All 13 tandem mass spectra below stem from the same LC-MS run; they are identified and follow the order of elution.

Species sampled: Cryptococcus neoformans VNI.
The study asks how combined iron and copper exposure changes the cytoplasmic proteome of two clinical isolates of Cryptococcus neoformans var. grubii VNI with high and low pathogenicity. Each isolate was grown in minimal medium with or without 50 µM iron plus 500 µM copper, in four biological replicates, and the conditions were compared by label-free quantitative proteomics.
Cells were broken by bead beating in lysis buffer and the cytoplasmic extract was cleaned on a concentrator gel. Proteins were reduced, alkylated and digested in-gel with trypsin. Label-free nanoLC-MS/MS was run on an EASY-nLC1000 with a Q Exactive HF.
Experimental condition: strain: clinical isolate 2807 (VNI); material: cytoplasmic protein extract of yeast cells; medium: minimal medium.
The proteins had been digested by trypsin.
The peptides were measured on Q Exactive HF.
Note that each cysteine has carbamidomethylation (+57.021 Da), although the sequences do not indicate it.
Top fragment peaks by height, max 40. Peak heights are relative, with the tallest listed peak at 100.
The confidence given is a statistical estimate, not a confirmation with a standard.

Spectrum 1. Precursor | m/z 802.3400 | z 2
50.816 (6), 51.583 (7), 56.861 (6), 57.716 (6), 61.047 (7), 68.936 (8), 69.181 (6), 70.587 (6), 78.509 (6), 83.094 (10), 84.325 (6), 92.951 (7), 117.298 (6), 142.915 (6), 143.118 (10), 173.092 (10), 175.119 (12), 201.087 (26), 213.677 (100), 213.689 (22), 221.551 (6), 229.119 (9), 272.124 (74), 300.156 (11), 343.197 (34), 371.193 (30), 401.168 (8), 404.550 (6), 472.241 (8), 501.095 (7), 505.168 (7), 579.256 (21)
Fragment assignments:
  173.092 a2
  175.119 y1
  201.087 b2
  272.124 b3
  300.156 EAV internal
  343.197 a4
  371.193 b4
  579.256 y5
Peptide candidates:
1) AEAVESM(ox)YQDM(ox)AAR (confidence 90%)

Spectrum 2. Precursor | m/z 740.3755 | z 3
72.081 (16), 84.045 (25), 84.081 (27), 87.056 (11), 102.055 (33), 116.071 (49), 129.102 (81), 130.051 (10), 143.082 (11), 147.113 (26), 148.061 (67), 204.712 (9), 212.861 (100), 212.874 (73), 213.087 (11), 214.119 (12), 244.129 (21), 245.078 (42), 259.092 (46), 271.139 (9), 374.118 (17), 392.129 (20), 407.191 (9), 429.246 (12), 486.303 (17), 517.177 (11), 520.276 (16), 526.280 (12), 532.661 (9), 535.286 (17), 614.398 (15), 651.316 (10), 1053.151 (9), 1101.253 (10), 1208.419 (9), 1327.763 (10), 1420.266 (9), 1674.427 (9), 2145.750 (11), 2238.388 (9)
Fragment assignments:
  72.081 V immonium
  84.045 Q-NH3 immonium
  84.081 K-NH3 immonium
  87.056 N immonium
  129.102 y1-H2O
  147.113 y1
  244.129 b2
  407.191 b3
  429.246 y8(2+)
  486.303 y4
  520.276 b4
  526.280 y10-H2O(2+)
  535.286 y10(2+)
  614.398 y5
  651.316 b5
Peptide candidates:
1) KDYLMTQVGNPDGADKPNKK (confidence 90%)

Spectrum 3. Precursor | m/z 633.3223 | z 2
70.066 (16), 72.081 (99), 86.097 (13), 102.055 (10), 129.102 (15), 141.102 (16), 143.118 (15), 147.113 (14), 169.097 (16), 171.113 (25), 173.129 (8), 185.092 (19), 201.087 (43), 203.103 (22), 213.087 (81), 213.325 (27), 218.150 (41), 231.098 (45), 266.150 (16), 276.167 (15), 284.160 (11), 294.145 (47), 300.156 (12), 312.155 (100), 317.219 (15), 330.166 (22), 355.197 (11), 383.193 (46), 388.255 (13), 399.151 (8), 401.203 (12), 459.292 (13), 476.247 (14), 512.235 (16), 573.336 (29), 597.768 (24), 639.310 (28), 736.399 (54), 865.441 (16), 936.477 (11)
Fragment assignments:
  72.081 V immonium
  102.055 a1
  129.102 y1-H2O
  143.118 VA-CO internal
  147.113 y1
  171.113 VA internal
  201.087 AE internal
  203.103 a2
  213.087 b2-H2O
  218.150 y2
  231.098 b2
  300.156 VAE internal
  312.155 b3-H2O
  317.219 y3
  330.166 b3
  383.193 b4-H2O
  388.255 y4
  401.203 b4
  459.292 y5
  512.235 b5-H2O
  573.336 y6
  736.399 y7
  865.441 y8
  936.477 y9
Peptide candidates:
1) ETVAEYNAAVAK (confidence 99%)

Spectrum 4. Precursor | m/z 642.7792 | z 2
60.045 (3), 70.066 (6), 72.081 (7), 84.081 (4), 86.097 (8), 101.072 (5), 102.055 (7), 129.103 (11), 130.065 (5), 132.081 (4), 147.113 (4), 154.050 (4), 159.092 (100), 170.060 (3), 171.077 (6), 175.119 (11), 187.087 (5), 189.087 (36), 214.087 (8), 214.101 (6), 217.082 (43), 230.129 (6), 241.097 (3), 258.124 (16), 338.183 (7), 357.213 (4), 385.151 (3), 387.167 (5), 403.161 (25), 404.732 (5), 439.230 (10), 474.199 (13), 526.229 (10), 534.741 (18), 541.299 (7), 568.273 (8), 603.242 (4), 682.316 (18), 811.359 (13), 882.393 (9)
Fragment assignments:
  60.045 a1
  102.055 E immonium
  159.092 W immonium
  175.119 y1
  189.087 a2
  217.082 b2
  230.129 WA-CO internal
  258.124 WA internal
  338.183 y2
  385.151 b3-H2O
  387.167 EWA internal
  403.161 b3
  439.230 y3
  474.199 b4
  526.229 y8-NH3(2+)
  534.741 y8(2+)
  568.273 y4
  603.242 b5
  682.316 y5
  811.359 y6
  882.393 y7
Peptide candidates:
1) SEWAENETYR (confidence 99%)

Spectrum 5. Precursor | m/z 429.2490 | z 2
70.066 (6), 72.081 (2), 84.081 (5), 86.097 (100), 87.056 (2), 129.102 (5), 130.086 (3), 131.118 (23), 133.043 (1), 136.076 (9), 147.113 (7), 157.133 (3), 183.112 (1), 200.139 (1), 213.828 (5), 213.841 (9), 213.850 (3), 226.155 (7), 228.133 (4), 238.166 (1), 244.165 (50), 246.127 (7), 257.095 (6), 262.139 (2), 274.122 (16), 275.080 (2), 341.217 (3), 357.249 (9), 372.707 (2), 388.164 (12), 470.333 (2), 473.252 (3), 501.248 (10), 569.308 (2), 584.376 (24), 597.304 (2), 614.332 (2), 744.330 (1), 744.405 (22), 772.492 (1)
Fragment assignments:
  70.066 P immonium
  84.081 K-NH3 immonium
  86.097 L/I immonium
  87.056 N immonium
  129.102 y1-H2O
  130.086 y1-NH3
  133.043 C(cam) immonium
  147.113 y1
  200.139 NI-CO internal
  226.155 y2-H2O
  228.133 NI internal
  244.165 y2
  246.127 a2
  274.122 b2
  275.080 CN internal
  341.217 NIL internal
  357.249 y3
  372.707 y6(2+)
  388.164 b3
  470.333 y4
  473.252 a4
  501.248 b4
  584.376 y5
  597.304 b5-NH3
  614.332 b5
  744.405 y6
Peptide candidates:
1) LCNILPK (confidence 99%)

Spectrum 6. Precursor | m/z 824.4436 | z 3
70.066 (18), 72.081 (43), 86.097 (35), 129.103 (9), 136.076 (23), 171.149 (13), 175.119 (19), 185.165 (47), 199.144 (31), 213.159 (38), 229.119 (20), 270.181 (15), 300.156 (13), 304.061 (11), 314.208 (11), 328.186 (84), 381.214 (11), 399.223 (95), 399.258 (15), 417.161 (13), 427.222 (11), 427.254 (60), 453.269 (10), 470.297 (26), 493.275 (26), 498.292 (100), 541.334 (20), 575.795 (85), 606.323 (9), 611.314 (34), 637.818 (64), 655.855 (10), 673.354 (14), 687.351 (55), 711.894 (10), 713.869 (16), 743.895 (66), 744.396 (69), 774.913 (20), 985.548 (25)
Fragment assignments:
  70.066 P immonium
  72.081 V immonium
  86.097 L/I immonium
  175.119 y1
  185.165 a2
  213.159 b2
  314.208 b3
  493.275 y10(2+)
  541.334 b5
  637.818 b12(2+)
  687.351 b13(2+)
  743.895 b14(2+)
  744.396 b14(2+) iso1
  985.548 y10
Peptide candidates:
1) VLTNLAHM(ox)GSPHVLPSGQAGLSLR (confidence 90%)

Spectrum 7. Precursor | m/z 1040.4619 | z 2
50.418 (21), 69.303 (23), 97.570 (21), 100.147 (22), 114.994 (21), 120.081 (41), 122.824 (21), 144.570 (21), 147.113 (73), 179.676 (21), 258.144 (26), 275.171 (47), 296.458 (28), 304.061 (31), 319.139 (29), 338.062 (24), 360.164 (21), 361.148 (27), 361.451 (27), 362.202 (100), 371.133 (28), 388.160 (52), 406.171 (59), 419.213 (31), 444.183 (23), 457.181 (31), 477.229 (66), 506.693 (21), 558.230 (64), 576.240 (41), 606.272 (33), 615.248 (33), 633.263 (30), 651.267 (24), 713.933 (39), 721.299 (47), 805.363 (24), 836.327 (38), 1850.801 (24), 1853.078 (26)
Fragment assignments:
  120.081 F immonium
  147.113 y1
  258.144 y2-NH3
  275.171 y2
  319.139 b4
  362.202 y3
  388.160 b5-H2O
  406.171 b5
  477.229 y4
  576.240 b7-H2O
  606.272 y5
  633.263 b8-H2O
  651.267 b8
  721.299 y6
  836.327 y7
Peptide candidates:
1) FGGGSSTGFGLIYDDEDSQK (confidence 99%)

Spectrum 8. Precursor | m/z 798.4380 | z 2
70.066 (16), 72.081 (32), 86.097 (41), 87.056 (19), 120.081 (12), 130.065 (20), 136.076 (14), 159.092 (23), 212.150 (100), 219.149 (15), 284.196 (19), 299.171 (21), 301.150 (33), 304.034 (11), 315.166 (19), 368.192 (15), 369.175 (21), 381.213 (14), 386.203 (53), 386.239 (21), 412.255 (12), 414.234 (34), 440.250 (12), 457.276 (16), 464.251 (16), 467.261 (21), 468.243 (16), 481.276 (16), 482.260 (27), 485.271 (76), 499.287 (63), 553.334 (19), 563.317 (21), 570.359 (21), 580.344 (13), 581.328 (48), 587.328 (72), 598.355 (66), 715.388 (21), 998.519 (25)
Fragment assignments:
  70.066 P immonium
  72.081 V immonium
  86.097 L/I immonium
  87.056 N immonium
  120.081 F immonium
  159.092 W immonium
  299.171 NLA internal
  301.150 b3
  315.166 SNL internal
  386.203 SNLA internal
  386.239 a4
  412.255 NLAL internal
  414.234 b4
  457.276 a5
  467.261 b5-H2O
  468.243 b5-NH3
  485.271 b5
  570.359 a6
  580.344 b6-H2O
  581.328 b6-NH3
  587.328 y5
  598.355 b6
  715.388 y7
  998.519 y9
Peptide candidates:
1) VSNLALPWGAPPAFR (confidence 90%)

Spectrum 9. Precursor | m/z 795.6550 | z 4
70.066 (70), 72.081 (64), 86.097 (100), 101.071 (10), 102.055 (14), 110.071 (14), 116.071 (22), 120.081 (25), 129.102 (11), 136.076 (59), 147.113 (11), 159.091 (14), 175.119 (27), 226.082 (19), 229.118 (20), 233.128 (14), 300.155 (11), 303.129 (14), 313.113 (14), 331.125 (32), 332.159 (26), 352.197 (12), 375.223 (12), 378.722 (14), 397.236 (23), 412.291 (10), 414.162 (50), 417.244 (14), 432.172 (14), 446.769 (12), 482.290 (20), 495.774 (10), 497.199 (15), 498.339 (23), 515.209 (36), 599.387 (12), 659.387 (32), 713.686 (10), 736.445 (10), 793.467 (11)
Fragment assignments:
  70.066 P immonium
  72.081 V immonium
  86.097 L/I immonium
  101.071 Q immonium
  102.055 a1
  110.071 H immonium
  159.091 W immonium
  175.119 y1
  226.082 b2-H2O
  229.118 LD internal
  300.155 ALD internal
  303.129 a3
  313.113 b3-H2O
  331.125 b3
  397.236 y7(2+)
  414.162 b4-H2O
  432.172 b4
  446.769 y8(2+)
  482.290 y9(2+)
  498.339 y4
  515.209 b5-H2O
  599.387 y5
  736.445 y6
  793.467 y7
Peptide candidates:
1) (ac)-SNSTTQPQHHWQGVLSSALDAVGHTPLIR (confidence 90%)

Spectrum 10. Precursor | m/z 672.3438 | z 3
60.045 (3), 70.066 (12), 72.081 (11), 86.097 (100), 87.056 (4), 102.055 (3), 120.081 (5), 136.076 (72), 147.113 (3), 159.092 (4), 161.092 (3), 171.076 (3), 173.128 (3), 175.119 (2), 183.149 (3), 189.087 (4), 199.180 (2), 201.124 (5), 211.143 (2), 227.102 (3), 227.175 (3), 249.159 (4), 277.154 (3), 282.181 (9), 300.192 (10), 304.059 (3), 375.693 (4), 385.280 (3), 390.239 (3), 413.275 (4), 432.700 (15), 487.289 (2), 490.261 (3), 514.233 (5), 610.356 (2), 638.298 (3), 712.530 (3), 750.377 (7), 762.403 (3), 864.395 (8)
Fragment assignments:
  60.045 S immonium
  70.066 P immonium
  86.097 L/I immonium
  102.055 E immonium
  136.076 Y immonium
  147.113 y1
  161.092 y3(2+)
  171.076 b2-H2O
  183.149 PI-CO internal
  189.087 b2
  199.180 IL-CO internal
  211.143 PI internal
  227.102 PE internal
  227.175 IL internal
  249.159 LY-CO internal
  277.154 LY internal
  390.239 ILY internal
  432.700 y8(2+)
  487.289 PILY internal
  514.233 y9(2+)
  638.298 y6
  762.403 b7
  864.395 y8
Peptide candidates:
1) TSSPILYILYPESETSSK (confidence 90%)
Apparently also in the isolation window: ISVLPLGSAALAGNPYSLDR/3 at m/z 672.04, with y1 175.119, b2 201.124, b3 300.192, b4 413.275, y4 490.261, y6 750.377

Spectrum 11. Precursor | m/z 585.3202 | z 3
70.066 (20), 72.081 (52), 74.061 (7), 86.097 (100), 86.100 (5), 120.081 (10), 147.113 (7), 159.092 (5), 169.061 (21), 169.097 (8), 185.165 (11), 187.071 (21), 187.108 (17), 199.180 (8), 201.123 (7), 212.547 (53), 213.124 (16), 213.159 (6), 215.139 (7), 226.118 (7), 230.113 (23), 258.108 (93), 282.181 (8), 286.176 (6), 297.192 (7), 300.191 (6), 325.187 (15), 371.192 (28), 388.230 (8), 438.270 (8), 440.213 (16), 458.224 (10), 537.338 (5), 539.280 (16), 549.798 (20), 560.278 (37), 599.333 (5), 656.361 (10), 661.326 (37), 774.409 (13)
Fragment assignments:
  70.066 P immonium
  72.081 V immonium
  74.061 T immonium
  86.097 L/I immonium
  169.061 b2-H2O
  169.097 PA internal
  185.165 VI-CO internal
  187.071 b2
  187.108 SV internal
  201.123 LS internal
  213.159 VI internal
  215.139 IT internal
  226.118 PAG internal
  230.113 a3
  258.108 b3
  282.181 LSV-H2O internal
  286.176 SVV internal
  300.191 LSV internal
  325.187 VPAG internal
  371.192 b4
  388.230 y3
  438.270 PAGVI internal
  440.213 b5-H2O
  458.224 b5
  539.280 b6-H2O
  549.798 y11(2+)
  560.278 y5
  599.333 y12(2+)
  656.361 b7
  661.326 y6
  774.409 y7
Peptide candidates:
1) (ac)-SGALSVVPAGVITGDNVR (confidence 99%)

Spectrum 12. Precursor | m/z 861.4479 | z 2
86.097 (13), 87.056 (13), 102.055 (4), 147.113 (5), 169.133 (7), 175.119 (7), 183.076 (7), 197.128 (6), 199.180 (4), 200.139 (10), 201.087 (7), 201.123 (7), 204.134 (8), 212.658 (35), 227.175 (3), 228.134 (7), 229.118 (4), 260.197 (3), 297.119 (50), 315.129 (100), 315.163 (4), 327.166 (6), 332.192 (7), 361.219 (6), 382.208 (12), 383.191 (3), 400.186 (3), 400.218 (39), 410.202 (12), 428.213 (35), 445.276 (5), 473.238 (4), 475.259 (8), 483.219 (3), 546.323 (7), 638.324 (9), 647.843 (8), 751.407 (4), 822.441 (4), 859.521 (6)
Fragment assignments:
  86.097 L/I immonium
  87.056 N immonium
  102.055 a1
  169.133 PV-CO internal
  175.119 y1
  183.076 b2-H2O
  197.128 PV internal
  200.139 NL-CO internal
  201.087 b2
  228.134 NL internal
  297.119 b3-H2O
  315.129 b3
  361.219 y3
  400.218 a4
  410.202 b4-H2O
  428.213 b4
  473.238 PVFE internal
  475.259 y4
  638.324 y5
  647.843 y11(2+)
  751.407 y6
  822.441 y7
Peptide candidates:
1) EANLPVFEALYNSVR (confidence 99%)

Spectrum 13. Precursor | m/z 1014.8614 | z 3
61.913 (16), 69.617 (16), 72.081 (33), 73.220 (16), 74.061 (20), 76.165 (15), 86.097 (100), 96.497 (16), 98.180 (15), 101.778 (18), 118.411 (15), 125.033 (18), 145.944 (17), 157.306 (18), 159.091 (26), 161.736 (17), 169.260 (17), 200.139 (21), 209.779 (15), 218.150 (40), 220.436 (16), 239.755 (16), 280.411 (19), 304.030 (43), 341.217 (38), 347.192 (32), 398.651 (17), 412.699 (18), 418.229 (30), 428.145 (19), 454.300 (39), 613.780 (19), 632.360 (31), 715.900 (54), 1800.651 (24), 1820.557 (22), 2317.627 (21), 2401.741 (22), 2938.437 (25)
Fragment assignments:
  72.081 V immonium
  74.061 y1(2+)
  86.097 L/I immonium
  159.091 W immonium
  200.139 y2-H2O
  218.150 y2
  341.217 b3
  347.192 y3
  418.229 y4
  454.300 b4
  632.360 y6
Peptide candidates:
1) IINISQDGPENTVSTLWNDLSITLAEAK (confidence 90%)